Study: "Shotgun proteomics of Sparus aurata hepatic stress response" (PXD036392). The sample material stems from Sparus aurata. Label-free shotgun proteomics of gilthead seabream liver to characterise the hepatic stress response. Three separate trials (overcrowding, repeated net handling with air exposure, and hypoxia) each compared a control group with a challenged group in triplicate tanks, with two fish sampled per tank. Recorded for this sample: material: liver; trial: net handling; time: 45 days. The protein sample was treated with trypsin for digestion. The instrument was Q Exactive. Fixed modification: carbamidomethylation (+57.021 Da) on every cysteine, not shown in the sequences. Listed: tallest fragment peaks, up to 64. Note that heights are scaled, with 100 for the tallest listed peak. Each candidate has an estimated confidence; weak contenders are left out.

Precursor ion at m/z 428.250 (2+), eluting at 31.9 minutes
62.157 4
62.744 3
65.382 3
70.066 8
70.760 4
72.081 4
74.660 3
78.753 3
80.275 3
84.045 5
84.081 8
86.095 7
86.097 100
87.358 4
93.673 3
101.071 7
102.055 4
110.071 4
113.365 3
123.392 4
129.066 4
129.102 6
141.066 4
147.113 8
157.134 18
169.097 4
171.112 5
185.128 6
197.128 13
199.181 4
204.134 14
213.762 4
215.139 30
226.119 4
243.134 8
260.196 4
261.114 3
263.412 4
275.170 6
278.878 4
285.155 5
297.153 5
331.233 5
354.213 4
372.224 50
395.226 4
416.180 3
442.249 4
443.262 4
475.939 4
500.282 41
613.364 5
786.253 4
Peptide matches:
1. ELIGAPAGK - almost certain
Explained intensity: 70%; Bonds covered: 7 of 8; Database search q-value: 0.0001; Organism: Sparus aurata; Observed mass: 854.485 Da; Residues the ladder does not order: E1-L2
Fragment annotation: 70.066: P immonium | 84.045: E-H2O immonium | 84.081: K-NH3 immonium | 86.097: L/I immonium | 101.071: internal GA-CO | 102.055: a1 | 129.066: internal GA | 129.102: y1-H2O | 147.113: y1 | 169.097: internal AP | 171.112: internal IG | 204.134: y2 | 215.139: a2 | 226.119: internal GAP | 243.134: b2 | 275.170: y3 | 297.153: internal GAPA | 354.213: y4-H2O | 372.224: y4 | 395.226: b4-H2O | 443.262: y5 | 500.282: y6 | 613.364: y7